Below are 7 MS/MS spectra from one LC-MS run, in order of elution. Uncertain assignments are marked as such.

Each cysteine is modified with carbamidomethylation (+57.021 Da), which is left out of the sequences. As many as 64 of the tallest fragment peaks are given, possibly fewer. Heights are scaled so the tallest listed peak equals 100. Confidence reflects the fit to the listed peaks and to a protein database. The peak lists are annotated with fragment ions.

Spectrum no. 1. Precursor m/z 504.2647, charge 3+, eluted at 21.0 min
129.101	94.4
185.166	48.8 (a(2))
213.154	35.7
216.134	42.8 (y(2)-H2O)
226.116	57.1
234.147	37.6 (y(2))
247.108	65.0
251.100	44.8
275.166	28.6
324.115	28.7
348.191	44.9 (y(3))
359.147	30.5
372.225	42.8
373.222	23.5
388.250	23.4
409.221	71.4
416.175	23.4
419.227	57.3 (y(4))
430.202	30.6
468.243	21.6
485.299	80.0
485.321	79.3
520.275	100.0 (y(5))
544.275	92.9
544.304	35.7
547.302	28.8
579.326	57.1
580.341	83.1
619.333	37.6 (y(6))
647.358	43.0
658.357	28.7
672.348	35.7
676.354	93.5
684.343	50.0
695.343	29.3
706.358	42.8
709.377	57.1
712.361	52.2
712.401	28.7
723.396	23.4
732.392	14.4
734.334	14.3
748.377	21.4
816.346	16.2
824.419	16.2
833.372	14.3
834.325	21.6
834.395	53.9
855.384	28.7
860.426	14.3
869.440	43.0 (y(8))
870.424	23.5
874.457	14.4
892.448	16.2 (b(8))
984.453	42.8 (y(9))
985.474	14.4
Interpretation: IVADKDYSVTANSK - very high, 99%
Error: +3.2 ppm
Bond coverage: 7 of 13
Protein: L-lactate dehydrogenase B chain (Ldhb, P16125)
Measured neutral mass: 1509.772 Da

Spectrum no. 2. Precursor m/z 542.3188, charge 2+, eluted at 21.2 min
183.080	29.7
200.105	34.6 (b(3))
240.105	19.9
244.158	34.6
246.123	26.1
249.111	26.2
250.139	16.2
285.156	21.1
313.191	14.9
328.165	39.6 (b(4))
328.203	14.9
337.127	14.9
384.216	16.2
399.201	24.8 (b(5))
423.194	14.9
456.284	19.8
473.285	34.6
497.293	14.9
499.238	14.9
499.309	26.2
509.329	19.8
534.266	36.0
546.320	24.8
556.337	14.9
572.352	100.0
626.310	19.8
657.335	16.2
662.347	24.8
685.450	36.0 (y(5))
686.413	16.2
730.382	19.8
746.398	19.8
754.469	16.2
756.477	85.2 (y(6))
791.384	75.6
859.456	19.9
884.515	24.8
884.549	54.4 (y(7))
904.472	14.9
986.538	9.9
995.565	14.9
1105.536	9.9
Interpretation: GAAQAQRLLR - moderate, 75%
Measured neutral mass: 1082.623 Da

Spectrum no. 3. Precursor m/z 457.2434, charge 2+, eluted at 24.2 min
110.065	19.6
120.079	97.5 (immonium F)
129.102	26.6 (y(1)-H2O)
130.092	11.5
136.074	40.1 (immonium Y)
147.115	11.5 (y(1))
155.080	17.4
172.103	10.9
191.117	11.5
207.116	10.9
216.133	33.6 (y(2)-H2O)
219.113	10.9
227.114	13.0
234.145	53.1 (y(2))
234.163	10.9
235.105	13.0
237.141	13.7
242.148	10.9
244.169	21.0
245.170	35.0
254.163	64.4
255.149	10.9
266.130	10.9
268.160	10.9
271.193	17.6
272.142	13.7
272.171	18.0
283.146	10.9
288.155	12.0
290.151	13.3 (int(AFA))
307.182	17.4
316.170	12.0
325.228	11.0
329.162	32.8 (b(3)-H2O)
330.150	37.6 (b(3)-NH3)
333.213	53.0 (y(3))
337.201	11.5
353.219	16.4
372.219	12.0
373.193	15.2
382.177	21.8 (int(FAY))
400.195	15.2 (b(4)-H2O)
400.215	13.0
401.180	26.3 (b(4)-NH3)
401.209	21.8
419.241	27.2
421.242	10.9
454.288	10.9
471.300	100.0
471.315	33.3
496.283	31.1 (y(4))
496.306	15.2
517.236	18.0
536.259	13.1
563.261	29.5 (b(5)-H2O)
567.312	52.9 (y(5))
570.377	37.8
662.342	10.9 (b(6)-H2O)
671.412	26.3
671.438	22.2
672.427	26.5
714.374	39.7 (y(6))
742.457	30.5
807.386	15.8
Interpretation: QAFAYVSK - very high, 99%
Error: +1.9 ppm
Bond coverage: 6 of 7
Protein: m-AAA protease-interacting protein 1, mitochondrial (Maip1, Q8BHE8)
Measured neutral mass: 912.472 Da

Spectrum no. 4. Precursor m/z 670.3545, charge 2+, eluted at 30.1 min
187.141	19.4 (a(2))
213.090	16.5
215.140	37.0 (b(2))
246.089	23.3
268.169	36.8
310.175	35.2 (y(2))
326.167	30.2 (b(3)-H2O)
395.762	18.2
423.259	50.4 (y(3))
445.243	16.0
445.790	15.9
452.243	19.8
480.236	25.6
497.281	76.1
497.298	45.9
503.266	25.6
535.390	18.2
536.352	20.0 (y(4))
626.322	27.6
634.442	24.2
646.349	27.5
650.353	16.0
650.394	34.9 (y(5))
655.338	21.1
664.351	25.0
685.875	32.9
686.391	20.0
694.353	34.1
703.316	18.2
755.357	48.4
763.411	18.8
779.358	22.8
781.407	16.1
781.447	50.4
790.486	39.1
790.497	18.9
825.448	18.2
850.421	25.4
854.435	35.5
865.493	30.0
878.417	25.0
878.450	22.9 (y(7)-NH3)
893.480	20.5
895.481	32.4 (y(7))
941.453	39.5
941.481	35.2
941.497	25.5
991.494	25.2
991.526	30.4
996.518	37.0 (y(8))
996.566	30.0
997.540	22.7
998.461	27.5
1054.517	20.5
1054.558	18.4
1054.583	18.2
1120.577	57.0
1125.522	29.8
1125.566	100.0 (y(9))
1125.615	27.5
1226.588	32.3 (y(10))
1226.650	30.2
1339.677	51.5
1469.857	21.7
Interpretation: ITETNMNIIYK - very high, 99%
Error: +6.8 ppm
Bond coverage: 8 of 10
Protein: Mitochondrial calcium uniporter regulator 1 (Mcur1, Q9CXD6)
Measured neutral mass: 1338.694 Da

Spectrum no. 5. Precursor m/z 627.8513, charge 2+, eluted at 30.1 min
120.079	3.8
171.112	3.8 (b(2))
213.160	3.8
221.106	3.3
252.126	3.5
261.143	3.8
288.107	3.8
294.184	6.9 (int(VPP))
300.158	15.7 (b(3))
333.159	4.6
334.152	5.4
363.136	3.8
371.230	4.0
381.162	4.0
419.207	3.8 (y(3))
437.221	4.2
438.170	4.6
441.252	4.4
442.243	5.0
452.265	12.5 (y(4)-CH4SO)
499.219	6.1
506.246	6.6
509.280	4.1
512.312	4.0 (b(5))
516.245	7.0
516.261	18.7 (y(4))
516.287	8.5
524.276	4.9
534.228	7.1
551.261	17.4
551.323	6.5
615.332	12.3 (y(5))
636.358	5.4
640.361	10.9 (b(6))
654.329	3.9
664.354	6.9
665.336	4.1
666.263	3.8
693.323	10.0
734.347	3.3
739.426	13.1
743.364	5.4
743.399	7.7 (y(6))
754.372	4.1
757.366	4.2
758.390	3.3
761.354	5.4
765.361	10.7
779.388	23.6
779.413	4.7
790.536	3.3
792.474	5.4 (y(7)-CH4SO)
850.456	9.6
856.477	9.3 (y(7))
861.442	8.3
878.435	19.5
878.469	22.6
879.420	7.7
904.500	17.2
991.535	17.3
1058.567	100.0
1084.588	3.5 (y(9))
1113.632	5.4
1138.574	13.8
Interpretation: VAEVLQVPPM(+15.99)R - very high, 99%
Error: +6.3 ppm
Bond coverage: 7 of 10
Protein: NADH dehydrogenase [ubiquinone] flavoprotein 2, mitochondrial (Ndufv2, Q9D6J6)
Measured neutral mass: 1253.688 Da

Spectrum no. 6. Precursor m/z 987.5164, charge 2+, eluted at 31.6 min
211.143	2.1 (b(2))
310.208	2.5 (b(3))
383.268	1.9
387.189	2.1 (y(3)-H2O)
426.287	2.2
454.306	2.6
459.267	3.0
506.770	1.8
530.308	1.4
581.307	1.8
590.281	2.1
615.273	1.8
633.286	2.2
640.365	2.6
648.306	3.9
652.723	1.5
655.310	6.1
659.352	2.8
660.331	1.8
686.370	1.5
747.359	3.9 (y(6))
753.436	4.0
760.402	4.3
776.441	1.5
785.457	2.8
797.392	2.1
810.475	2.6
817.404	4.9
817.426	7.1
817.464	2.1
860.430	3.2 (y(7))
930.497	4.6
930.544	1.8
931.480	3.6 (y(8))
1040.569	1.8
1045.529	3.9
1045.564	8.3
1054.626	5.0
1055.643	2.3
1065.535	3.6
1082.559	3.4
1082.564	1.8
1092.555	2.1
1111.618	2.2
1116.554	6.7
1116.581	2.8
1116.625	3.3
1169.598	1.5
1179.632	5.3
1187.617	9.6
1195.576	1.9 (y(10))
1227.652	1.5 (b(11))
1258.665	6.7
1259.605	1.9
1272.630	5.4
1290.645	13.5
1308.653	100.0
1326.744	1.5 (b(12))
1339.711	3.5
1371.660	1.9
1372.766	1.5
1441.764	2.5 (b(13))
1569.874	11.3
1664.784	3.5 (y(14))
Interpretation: IPVPEDKYTALVDQEEK - high, 90%
Error: +9.6 ppm
Bond coverage: 8 of 16
Protein: ATP synthase peripheral stalk subunit d, mitochondrial (Atp5pd, Q9DCX2)
Measured neutral mass: 1973.018 Da

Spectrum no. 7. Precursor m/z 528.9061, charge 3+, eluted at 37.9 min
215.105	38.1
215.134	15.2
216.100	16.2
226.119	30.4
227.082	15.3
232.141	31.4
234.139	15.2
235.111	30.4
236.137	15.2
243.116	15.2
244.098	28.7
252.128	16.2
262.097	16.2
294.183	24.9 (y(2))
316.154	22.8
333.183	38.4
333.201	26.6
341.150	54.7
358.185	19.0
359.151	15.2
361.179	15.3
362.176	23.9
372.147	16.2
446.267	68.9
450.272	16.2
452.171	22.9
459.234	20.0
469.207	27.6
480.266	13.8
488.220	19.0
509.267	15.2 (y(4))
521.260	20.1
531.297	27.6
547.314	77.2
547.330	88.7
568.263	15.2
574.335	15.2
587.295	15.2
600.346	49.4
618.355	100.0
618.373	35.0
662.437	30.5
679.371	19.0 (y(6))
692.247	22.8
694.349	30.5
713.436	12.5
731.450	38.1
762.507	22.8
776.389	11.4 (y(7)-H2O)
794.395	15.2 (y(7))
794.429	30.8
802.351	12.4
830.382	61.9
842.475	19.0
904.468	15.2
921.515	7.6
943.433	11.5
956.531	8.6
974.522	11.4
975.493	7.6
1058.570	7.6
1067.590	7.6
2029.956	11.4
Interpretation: TCEDWVDGISQFK - high, 90%
Error: +2.4 ppm
Bond coverage: 4 of 12
Protein: Serine hydrolase BPHL (Bphl, Q8R164)
Measured neutral mass: 1583.696 Da

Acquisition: Species sampled: Mus musculus. Sample details: run type: fraction series; material: cardiac mitochondria; extract: SDS-PAGE in-gel tryptic digest. The digesting enzyme was trypsin. Tandem mass spectra were obtained on TripleTOF 5600.